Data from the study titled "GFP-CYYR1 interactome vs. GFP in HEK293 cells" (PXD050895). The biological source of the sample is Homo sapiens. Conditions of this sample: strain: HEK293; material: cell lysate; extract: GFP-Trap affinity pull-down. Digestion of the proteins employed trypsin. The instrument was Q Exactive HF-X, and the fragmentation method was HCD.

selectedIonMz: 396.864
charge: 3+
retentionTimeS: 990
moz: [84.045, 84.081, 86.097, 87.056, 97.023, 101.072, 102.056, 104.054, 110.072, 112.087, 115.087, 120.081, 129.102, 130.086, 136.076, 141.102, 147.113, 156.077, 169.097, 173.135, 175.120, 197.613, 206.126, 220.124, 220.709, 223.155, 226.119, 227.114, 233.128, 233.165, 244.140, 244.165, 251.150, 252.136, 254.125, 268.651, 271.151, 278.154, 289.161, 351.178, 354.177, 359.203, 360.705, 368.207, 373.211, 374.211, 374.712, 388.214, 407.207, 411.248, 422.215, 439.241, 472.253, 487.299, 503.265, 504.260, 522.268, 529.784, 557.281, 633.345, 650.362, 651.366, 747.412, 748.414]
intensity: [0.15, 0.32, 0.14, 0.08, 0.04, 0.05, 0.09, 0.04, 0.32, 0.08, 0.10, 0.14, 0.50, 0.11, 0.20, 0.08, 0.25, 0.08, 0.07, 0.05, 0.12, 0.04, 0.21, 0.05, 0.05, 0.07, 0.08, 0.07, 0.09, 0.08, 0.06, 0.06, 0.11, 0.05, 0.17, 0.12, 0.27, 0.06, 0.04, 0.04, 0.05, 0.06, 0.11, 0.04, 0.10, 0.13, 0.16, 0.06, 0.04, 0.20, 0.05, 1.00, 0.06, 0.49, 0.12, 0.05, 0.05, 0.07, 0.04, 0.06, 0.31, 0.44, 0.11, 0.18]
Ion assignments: 147.113 = y1 +K; 278.154 = y2 +M; 503.265 = y4 +PQ; 252.136 = y4 2+; 557.281 = b6; 129.102 = y1-H2O; 130.086 = y1-NH3; 87.056 = a2; 84.045 = immonium E-H2O; 84.081 = immonium K-NH3; 101.072 = immonium Q; 102.056 = immonium E; 104.054 = immonium M; 112.087 = immonium R-NH3
Possible peptides:
  GGTRGQEPQMK: 90%
Modified residues: none
Elemental formula: C47H81N17O17S
Matched intensity: 22%
Backbone bonds with an ion: 4 of 10
Protein match: Transcription factor BTF3 (BTF3, P20290)
Location: 36-46
Taxon: Homo sapiens
Stretches of unproven order: G1-Q6, P8-Q9